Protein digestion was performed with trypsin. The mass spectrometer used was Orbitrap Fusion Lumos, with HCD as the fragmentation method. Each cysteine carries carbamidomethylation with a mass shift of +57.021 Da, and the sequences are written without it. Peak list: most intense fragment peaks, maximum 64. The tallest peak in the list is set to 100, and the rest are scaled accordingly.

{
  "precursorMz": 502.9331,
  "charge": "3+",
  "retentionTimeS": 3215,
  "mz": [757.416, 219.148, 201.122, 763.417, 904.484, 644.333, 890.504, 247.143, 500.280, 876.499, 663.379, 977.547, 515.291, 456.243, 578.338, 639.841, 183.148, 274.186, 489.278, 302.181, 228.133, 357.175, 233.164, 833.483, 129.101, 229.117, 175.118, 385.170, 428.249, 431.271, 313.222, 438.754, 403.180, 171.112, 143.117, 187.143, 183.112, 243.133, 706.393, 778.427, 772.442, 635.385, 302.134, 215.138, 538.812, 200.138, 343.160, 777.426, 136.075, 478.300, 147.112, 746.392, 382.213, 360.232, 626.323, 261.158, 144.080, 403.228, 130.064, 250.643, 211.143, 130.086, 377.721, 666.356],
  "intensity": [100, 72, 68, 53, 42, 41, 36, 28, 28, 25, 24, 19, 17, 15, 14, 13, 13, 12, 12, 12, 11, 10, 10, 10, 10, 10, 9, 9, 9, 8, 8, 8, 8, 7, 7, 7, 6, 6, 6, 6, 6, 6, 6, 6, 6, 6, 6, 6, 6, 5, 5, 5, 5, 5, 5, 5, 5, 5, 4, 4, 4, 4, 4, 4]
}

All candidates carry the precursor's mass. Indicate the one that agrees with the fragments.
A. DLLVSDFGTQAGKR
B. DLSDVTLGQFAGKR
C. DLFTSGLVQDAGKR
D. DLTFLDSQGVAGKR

B: DLSDVTLGQFAGKR. Match counts for b and y ions: 5 for A, 14 for B, 5 for C and 5 for D.

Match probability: 0.99
Ion assignments: y1 +R (175.118); y3 +GK (360.232); y4 +A (431.271); y5 +F (578.338); y6 +Q (706.393); y7 +G (763.417); y7++ (382.213); y8 +L (876.499); y8++ (438.754); y9 +T (977.547); y9++ (489.278); y10++ +V (538.812); y12++ +SD (639.841); b2 +DL (229.117); y7-NH3 (746.392); a2 (201.122); int. SDV (302.134); int. SDVT (403.180)